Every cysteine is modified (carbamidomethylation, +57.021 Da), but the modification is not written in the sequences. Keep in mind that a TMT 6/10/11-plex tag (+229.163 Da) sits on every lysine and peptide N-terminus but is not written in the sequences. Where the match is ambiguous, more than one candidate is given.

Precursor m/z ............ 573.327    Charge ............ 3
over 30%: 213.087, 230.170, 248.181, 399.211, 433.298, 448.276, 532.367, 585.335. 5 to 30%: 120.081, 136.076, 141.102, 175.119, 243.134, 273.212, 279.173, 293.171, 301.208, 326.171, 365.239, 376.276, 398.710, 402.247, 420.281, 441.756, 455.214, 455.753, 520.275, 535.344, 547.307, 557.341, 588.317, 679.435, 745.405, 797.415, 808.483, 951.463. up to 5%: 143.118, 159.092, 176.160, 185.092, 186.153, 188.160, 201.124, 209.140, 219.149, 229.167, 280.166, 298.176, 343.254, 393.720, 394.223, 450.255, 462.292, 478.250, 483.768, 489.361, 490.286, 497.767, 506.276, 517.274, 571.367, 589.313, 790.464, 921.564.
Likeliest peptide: AFHPDLEFVGK
Match probability: 99%
Modifications: only the fixed ones
Elemental formula: C76[13C]8H126N16[15N]2O20
Matched intensity: 72%
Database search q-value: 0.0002
From protein: Acyl-CoA 6-desaturase (FADS2, O95864)
Species: Homo sapiens
Observed mass: 1716.959 Da
Residues whose order the peaks leave open: P4-D5
Peak assignments:
399.211 b5++
230.170 cleaved tag
433.298 y2
585.335 b3
448.276 b2
213.087 internal PD
532.367 y3
557.341 a3
301.208 b1
679.435 y4
376.276 y1
120.081 immonium F
420.281 a2
520.275 b7++
455.753 b6++
293.171 b3++
326.171 internal PDL
808.483 y5
273.212 a1
455.214 internal PDLE
243.134 internal LE
797.415 b5
185.092 internal PD-CO
921.564 y6
790.464 y5-H2O

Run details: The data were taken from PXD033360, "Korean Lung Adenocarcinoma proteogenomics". Source species: Homo sapiens. The peptides result from digestion with trypsin. For these measurements the instrument was Q Exactive and fragmentation was done by HCD.